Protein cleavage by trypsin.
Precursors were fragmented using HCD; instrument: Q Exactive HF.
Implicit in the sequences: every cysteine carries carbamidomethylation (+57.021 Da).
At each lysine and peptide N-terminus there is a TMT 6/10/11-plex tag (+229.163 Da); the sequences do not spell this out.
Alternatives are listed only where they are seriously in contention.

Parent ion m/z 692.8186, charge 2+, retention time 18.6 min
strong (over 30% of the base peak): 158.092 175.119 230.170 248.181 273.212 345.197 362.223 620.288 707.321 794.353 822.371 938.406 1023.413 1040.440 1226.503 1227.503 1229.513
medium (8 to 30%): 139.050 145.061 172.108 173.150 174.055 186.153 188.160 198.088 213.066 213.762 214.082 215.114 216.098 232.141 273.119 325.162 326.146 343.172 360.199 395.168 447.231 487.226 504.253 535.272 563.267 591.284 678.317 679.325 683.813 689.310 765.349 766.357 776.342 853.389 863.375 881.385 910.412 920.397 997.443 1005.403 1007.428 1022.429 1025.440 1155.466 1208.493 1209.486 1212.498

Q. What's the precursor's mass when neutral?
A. (m/z − 1.00728) × 2 = 1383.623 Da.

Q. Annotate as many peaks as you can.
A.
| m/z | ion |
|---|---|
| 175.12 | y1 |
| 232.14 | y2 |
| 360.20 | y3 |
| 447.23 | y4 |
| 504.25 | y5 |
| 591.28 | y6 |
| 678.32 | y7 |
| 765.35 | y8 |
| 822.37 | y9 |
| 1040.44 | y10 |
| 345.20 | b1 |
| 563.27 | b2 |
| 620.29 | b3 |
| 707.32 | b4 |
| 794.35 | b5 |
| 881.39 | b6 |
| 938.41 | b7 |
| 1025.44 | b8 |
| 158.09 | y1-NH3 |
| 215.11 | y2-NH3 |
| 343.17 | y3-NH3 |
| 487.23 | y5-NH3 |
| 1022.43 | y10-H2O |
| 1023.41 | y10-NH3 |
| 689.31 | b4-H2O |
| 776.34 | b5-H2O |
| 863.38 | b6-H2O |
| 920.40 | b7-H2O |
| 1007.43 | b8-H2O |
| 535.27 | a2 |
| 679.33 | a4 |
| 766.36 | a5 |
| 853.39 | a6 |
| 910.41 | a7 |
| 997.44 | a8 |
| 683.81 | prec-H2O^2+ |
| 145.06 | GS internal |
| 198.09 | SQ-H2O internal |
| 216.10 | SQ internal |
| 273.12 | GSQ internal |
| 230.17 | whole tag |

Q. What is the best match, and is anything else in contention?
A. DW[+31.9898]GSSSGSQGR
Estimated confidence: very likely, 90%

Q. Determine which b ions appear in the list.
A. b1, b2, b3, b4, b5, b6, b7 and b8.

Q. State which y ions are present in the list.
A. y1, y2, y3, y4, y5, y6, y7, y8, y9 and y10.